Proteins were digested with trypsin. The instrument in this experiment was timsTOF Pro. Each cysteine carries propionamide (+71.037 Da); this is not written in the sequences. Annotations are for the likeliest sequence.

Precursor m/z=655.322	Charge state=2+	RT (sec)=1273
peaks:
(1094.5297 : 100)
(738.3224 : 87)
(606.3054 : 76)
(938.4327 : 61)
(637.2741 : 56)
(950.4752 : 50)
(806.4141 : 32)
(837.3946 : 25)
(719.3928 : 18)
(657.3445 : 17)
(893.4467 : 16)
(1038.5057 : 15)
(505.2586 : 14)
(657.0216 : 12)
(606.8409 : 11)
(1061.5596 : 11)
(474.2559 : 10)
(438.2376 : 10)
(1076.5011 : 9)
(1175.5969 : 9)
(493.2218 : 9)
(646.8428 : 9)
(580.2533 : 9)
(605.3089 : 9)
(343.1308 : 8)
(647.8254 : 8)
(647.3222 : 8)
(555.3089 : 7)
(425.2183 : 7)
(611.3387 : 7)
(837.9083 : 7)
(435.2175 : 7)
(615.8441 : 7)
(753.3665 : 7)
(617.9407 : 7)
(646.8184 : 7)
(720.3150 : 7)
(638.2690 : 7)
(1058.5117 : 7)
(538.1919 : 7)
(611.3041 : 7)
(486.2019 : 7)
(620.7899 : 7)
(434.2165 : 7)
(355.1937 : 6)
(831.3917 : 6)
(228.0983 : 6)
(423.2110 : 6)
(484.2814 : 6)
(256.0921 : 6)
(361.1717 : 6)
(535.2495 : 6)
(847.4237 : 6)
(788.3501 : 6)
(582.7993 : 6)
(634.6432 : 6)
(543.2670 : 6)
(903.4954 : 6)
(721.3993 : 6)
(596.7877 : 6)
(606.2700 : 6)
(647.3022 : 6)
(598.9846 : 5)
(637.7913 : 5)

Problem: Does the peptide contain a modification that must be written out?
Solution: No, there is none to report.

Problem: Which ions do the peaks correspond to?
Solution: y4 434.22, y5 +A 505.26, y6 +T 606.31, y7 +I 719.39, y8 +S 806.41, y9 +S 893.45, y10 +G 950.48, y12 +GS 1094.53, y12-H2O 1076.50, b3-NH3 256.09, b4-NH3 343.13, b6-H2O 486.20, b9-NH3 788.35

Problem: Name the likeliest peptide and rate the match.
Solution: SQGSGSSITAAGMR (90%)

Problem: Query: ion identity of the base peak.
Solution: It is y12 at m/z 1094.5297: the last 12 residues (GSGSSITAAGMR), charge 1+.